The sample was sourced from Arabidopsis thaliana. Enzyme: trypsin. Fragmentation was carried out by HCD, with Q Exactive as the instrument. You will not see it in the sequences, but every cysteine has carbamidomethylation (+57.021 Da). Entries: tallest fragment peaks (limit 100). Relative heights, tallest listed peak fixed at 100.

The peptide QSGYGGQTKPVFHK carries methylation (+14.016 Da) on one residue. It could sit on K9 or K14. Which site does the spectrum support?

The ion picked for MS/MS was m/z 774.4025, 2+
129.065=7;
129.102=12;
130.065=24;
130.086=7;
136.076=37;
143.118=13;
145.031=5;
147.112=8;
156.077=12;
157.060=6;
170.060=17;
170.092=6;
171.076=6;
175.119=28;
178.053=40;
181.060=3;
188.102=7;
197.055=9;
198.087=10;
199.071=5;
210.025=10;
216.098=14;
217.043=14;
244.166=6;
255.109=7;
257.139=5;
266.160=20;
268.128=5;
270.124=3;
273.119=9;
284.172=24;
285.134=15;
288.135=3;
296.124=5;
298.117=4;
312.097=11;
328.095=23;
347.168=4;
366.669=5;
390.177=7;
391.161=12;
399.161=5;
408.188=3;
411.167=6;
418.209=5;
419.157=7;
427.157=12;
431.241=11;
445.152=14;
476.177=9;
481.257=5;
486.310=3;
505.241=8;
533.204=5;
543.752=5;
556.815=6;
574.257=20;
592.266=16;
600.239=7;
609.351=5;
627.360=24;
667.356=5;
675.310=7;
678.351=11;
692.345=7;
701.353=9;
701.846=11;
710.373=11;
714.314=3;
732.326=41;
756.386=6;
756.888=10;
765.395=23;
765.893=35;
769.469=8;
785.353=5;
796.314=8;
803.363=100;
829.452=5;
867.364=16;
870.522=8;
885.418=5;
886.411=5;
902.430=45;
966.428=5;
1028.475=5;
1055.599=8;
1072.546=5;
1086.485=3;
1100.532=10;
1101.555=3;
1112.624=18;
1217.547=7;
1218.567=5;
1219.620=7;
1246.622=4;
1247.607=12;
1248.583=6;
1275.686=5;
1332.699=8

When tested against y2 at 284.172, y3 at 431.241 and y5 at 627.360, the placement at K9 holds and the placement at K14 does not. The modification is assigned to K9: QSGYGGQTK[Methyl]PVFHK.

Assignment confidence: 90%
Fragment assignments: 136.076 (imm Y), 765.893 (precursor-NH3^2), 284.172 (y2), 627.360 (y5), 765.395 (precursor-H2O^2), 266.160 (y2-H2O), 1112.624 (y10), 216.098 (b2), 1247.607 (b12-NH3), 129.102 (y1-H2O), 431.241 (y3), 710.373 (y13^2), 1100.532 (b11-NH3), 198.087 (b2-H2O), 273.119 (b3), 476.177 (b5-NH3), 701.353 (b13^2), 1332.699 (y12), 769.469 (y6), 1055.599 (y9), 147.112 (y1), 870.522 (y7), 255.109 (b3-H2O), 692.345 (b13-H2O^2), 419.157 (b4-NH3), 130.086 (y1-NH3), 188.102 (a2), 556.815 (y10^2), 199.071 (b2-NH3), 533.204 (b6-NH3), 1275.686 (y11), 481.257 (PVFH internal), 1246.622 (b12-H2O), 486.310 (K[Methyl]PVF internal)